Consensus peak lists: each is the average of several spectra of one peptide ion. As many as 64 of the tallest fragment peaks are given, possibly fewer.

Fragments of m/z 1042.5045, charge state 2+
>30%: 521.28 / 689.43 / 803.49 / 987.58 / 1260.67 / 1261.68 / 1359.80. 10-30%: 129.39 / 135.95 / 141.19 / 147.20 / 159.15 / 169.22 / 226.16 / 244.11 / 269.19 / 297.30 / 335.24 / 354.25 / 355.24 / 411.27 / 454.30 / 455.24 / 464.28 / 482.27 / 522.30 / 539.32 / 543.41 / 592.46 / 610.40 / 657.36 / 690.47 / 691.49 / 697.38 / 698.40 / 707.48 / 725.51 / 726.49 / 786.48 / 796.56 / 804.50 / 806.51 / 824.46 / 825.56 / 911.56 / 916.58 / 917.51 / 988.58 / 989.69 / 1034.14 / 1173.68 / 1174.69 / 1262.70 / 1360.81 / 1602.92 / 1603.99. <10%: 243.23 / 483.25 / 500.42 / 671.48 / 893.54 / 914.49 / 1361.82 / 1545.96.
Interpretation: PAGAGGAGWVSWAINPAGEGMK
Confidence: very strong, 99%
Also possible: none found
Mods: none
Chemical formula: C93H138N26O27S
Calculated mass: 2082.9945 Da
Explained intensity: 82%
Explained peaks: 141.19 a2 | 147.20 y1 | 159.15 Imm-W | 169.22 b2 | 226.16 b3 | 269.19 a4 | 297.30 b4 | 335.24 y3 | 354.25 b5 | 411.27 b6 | 454.30 a7 | 464.28 y4 or b7-H2O | 482.27 b7 | 521.28 y5 | 539.32 b8 | 592.46 y6 | 671.48 y7-H2O or y13-H2O(2+) | 689.43 y7 | 690.47 y7 13C | 697.38 a9 | 707.48 b9-H2O | 725.51 b9 | 726.49 b9 13C | 786.48 y8-NH3 | 796.56 a10 | 803.49 y8 | 804.50 y8 13C | 806.51 b10-H2O | 824.46 b10 | 825.56 b10 13C | 893.54 b11-H2O | 911.56 b11 | 916.58 y9 | 917.51 y9 13C | 987.58 y10 | 988.58 y10 13C | 1173.68 y11 | 1174.69 y11 13C | 1260.67 y12 | 1261.68 y12 13C | 1359.80 y13 | 1360.81 y13 13C | 1545.96 y14 or b17-H2O | 1602.92 y15 | 1603.99 y15 13C

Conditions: The biological material was derived from Zea mays. Ion dissociation was performed by HCD. MS2 resolution: low (0.5 m/z tolerance).